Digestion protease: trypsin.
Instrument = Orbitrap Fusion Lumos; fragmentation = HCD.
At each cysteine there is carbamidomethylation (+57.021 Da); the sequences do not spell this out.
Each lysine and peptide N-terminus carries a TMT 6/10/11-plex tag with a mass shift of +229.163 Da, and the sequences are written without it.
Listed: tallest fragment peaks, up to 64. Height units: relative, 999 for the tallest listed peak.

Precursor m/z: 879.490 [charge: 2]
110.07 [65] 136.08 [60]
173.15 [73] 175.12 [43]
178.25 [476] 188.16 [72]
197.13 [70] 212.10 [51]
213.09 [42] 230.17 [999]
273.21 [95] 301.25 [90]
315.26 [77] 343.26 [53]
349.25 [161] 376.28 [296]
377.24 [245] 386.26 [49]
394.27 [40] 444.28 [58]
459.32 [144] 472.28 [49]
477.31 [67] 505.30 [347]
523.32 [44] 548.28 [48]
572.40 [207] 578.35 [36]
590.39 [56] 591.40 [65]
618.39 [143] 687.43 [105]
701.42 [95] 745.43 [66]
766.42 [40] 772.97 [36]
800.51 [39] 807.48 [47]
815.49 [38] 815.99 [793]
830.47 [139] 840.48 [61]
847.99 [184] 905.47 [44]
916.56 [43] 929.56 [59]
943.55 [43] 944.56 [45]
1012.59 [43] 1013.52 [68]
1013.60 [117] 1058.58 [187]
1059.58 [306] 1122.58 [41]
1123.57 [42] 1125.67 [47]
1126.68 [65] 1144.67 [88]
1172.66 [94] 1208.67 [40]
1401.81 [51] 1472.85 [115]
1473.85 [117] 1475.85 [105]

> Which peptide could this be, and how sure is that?
* FQLM(ox)EIDIM(ox)K 99%

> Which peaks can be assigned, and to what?
230.17 = cleaved tag | 349.25 = a1 | 376.28 = y1 | 377.24 = b1 | 459.32 = y2-CH4SO | 477.31 = a2 | 505.30 = b2 | 523.32 = y2 | 572.40 = y3-CH4SO | 590.39 = a3 | 618.39 = b3 | 687.43 = y4-CH4SO | 701.42 = b4-CH4SO | 800.51 = y5-CH4SO | 830.47 = b5-CH4SO | 929.56 = y6-CH4SO | 943.55 = b6-CH4SO | 944.56 = b6-CH4SO 13C | 1058.58 = b7-CH4SO | 1122.58 = b7 | 1123.57 = y7-NH3

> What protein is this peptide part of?
Uncharacterized protein (Dhaf_2778, B8FX83), residues 241 to 250.

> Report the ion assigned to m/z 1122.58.
The signal at m/z 1122.58 corresponds to b7, namely the first 7 residues (FQLMEID), charge 1+.

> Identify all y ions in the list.
y1 and y2.

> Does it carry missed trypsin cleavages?
No missed sites.